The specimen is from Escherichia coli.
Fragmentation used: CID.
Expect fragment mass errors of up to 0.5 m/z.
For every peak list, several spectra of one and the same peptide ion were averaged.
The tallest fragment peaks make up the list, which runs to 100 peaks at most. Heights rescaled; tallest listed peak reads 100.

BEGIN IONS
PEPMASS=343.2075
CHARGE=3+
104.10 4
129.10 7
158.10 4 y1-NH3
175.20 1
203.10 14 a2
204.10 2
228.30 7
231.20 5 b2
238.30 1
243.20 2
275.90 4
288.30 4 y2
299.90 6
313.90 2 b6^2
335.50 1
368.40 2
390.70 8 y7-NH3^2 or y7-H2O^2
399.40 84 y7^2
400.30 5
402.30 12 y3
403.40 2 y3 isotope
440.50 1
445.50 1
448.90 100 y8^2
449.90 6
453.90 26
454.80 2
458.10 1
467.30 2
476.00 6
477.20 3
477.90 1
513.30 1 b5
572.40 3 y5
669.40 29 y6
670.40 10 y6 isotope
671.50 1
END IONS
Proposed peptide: MVKPGINLR - very strong, 99%
Chemical formula: C45H82N14O11S | Calculated mass: 1026.6008 Da | Intensity explained: 75% | Bond coverage: 7 of 8 | Protein match: Methionine aminopeptidase (map, P0AE18) | Order not fixed by the main ion series: L8-R9